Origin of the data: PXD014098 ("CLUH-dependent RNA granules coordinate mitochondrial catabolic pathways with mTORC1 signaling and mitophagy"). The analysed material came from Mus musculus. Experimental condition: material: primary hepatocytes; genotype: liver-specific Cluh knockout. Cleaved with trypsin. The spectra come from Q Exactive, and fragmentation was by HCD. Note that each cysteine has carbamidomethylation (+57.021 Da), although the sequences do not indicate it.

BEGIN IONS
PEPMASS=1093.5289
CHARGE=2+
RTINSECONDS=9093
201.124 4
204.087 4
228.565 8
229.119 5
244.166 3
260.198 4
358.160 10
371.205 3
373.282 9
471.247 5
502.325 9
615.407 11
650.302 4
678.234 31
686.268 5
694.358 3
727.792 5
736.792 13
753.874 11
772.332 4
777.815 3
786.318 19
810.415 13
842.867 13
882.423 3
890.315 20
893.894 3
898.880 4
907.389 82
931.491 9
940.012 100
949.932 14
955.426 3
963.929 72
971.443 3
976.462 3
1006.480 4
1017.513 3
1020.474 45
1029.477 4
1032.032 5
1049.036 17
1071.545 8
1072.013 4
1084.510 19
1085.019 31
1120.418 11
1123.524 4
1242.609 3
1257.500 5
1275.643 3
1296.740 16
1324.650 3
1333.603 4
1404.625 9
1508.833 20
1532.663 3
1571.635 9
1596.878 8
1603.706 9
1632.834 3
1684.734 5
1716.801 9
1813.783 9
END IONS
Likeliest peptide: unidentified